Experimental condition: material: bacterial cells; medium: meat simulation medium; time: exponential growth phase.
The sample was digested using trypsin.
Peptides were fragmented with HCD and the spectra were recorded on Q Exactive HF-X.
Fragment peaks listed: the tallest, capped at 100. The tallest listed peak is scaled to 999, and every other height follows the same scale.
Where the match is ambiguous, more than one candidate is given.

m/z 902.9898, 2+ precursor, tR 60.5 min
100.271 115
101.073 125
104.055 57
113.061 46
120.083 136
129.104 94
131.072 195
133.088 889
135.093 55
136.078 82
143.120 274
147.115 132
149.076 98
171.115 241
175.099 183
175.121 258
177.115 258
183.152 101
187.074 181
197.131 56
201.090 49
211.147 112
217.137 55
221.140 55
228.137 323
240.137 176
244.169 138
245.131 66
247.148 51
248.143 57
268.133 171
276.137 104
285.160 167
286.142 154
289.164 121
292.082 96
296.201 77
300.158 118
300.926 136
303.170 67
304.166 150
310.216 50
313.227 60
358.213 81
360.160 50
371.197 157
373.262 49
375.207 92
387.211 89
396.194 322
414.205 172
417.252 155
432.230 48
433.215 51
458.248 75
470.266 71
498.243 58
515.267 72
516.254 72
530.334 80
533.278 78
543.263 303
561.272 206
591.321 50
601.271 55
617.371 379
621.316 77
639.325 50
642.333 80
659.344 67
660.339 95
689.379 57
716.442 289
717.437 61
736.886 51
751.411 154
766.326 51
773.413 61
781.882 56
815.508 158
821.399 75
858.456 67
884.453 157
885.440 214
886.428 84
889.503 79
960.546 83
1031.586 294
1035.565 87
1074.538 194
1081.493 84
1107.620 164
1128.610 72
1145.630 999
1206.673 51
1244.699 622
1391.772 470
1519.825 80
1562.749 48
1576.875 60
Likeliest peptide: EGVQFVNESVVSLIER
P(correct): 0.99
Modifications: none
Elemental formula: C79H129N21O27
Calculated monoisotopic mass: 1803.9367 Da
Intensity explained: 50%
Protein's organism: Brochothrix thermosphacta
Peak assignments:
1145.630,y10
1244.699,y11
1391.772,y12
617.371,y5
228.137,internal VQ
396.194,b4-H2O
543.263,b5-H2O
1031.586,y9
716.442,y6
175.121,y1
561.272,b5
187.074,b2
414.205,b4
268.133,b3-H2O
285.160,internal GVQ
815.508,y7
417.252,y3
286.142,b3
751.411,y13-H2O^2
304.166,y2
120.083,imm F
101.073,imm Q
276.137,internal QF
660.339,b6
375.207,internal VQF
530.334,y4
642.333,b6-H2O
1519.825,y13
533.278,a5
1128.610,y10-NH3
248.143,internal QF-CO
247.148,internal FV
432.230,internal GVQF